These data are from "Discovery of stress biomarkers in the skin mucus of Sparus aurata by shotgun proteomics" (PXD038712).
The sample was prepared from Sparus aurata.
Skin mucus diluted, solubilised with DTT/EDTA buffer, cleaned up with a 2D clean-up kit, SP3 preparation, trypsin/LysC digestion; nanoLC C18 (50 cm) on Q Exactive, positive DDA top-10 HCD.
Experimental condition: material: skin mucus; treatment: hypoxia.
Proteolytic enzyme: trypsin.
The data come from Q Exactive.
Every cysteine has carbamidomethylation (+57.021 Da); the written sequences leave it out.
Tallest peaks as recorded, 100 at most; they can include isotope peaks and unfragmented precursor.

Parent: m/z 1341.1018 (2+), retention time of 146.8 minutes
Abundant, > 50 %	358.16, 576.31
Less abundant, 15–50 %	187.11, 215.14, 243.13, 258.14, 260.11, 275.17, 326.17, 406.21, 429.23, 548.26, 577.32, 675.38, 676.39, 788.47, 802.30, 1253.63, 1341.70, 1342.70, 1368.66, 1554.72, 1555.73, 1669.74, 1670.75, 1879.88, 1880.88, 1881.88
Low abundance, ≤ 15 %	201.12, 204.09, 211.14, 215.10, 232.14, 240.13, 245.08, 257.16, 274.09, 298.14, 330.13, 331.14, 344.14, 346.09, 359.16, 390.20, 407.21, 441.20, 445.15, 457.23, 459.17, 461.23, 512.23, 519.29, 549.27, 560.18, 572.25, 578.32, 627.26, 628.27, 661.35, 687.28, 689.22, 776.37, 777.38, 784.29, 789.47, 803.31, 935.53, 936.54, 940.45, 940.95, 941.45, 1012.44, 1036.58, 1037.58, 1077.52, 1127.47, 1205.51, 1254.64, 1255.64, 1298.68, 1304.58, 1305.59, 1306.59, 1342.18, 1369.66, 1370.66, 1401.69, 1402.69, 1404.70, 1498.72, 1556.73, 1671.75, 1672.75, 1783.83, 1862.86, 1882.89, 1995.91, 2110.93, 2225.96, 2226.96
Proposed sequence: LEDVDDDPLDGEDGCTFLVGLMQK (prob. 99%)
PTMs: only the fixed ones
Formula: C113H177N27O44S2
Monoisotopic mass: 2680.1884 Da
Intensity explained: 80%
Cleavages seen: 18 of 23
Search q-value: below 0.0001
Taxon: Sparus aurata
Measured neutral mass: 2680.189 Da
Residues whose order the peaks leave open: L1-E2, P8-L9, G11-E12, G14-C15, Q23-K24
Peaks accounted for: 576.31 is y_5, 358.16 is b_3, 1880.88 is y_17+i, 675.38 is y_6, 577.32 is y_5+i, 406.21 is y_3, 1881.88 is y_17+2i, 1555.73 is y_14+i, 1554.72 is y_14, 1879.88 is y_17, 788.47 is y_7, 1253.63 is y_11, 258.14 is y_2-NH3, 326.17 is internal DPL, 243.13 is b_2, 802.30 is b_7, 1670.75 is y_15+i, 187.11 is internal DV-CO, 1368.66 is y_12, 1669.74 is y_15, 676.39 is y_6+i, 275.17 is y_2, 215.14 is a_2, 260.11 is internal MQ, 429.23 is a_4, 627.26 is internal PLDGED, 1254.64 is y_11+i, 1369.66 is y_12+i, 1556.73 is y_14+2i, 1671.75 is y_15+2i, 940.95 is y_17^2+i, 572.25 is b_5, 519.29 is y_4, 215.10 is internal DV, 789.47 is y_7+i, 359.16 is b_3+i, 1036.58 is y_9, 346.09 is internal DDD, 257.16 is y_2-H2O, 935.53 is y_8, 457.23 is b_4, 1255.64 is y_11+2i, 803.31 is b_7+i, 784.29 is b_7-H2O, 1370.66 is y_12+2i, 1012.44 is b_9, 445.15 is internal DVDD, 1882.89 is y_17+3i, 459.17 is internal EDVD, 330.13 is internal DVD, 1127.47 is b_10, 936.54 is y_8+i, 245.08 is internal ED, 512.23 is internal PLDGE, 578.32 is y_5+2i, 1862.86 is y_17-NH3, 344.14 is internal EDV, 940.45 is y_17^2, 407.21 is y_3+i, 1037.58 is y_9+i, 211.14 is internal PL, 441.20 is internal DDPL, 941.45 is y_17^2+2i, 687.28 is b_6, 1672.75 is y_15+3i